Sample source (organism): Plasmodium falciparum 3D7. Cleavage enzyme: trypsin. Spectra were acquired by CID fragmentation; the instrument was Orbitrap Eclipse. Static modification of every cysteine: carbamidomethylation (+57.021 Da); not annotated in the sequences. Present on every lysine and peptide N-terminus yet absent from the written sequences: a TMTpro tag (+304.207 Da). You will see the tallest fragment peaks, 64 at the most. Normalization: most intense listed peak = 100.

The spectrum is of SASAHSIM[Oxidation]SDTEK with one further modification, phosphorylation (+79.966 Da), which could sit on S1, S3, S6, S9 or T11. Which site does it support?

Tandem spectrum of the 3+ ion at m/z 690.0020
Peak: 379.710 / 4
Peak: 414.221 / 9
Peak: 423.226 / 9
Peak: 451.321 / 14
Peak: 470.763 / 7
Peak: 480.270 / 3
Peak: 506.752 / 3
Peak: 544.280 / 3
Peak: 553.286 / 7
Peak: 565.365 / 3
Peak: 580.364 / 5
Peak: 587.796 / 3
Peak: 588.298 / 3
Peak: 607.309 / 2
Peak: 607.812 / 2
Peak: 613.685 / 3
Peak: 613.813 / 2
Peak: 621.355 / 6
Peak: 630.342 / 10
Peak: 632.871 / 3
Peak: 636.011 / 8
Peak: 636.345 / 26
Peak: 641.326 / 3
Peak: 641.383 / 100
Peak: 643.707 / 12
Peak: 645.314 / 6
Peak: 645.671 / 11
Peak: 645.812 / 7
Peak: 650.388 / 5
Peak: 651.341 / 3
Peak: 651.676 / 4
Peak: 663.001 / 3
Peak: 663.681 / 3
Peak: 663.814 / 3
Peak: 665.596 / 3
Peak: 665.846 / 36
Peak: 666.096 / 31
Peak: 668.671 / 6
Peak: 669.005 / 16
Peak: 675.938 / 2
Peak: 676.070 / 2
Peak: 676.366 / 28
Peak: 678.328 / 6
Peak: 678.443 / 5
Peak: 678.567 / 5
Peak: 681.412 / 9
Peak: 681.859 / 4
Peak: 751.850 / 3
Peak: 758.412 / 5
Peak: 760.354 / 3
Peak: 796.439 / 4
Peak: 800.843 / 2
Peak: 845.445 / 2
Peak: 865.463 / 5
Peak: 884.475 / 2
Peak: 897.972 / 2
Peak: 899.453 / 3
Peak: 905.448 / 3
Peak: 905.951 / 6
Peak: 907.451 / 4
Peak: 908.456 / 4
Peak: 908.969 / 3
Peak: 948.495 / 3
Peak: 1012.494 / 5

SASAHSIM[Oxidation]S[Phospho]DTEK, with S9 as the site. Looking at y3 at 681.412 and y4 at 796.439, the match is with S9, not with T11. S9, not S6, is consistent with b6(2+) at 423.226, b8(2+) at 553.286 and b6 at 845.445. Take b6(2+) at 423.226, b8(2+) at 553.286 and b4 at 621.355: this evidence fits S9 and not S3.

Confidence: 0.95
Peaks accounted for: 379.710: b5(2+), 414.221: b6-H2O(2+), 423.226: b6(2+), 451.321: y1, 470.763: b7-H2O(2+), 506.752: y6-H3PO4(2+), 544.280: b8-H2O(2+), 553.286: b8(2+), 580.364: y2, 587.796: b9-H3PO4(2+), 588.298: b9-H3PO4(2+) isotope, 621.355: b4, 645.314: b10-H3PO4(2+), 645.812: b10-H3PO4(2+) isotope, 668.671: parent-CH4SO(3+), 681.412: y3, 758.412: b5, 760.354: b12-H3PO4(2+), 796.439: y4, 845.445: b6, 865.463: y5-H3PO4, 1012.494: y6-H3PO4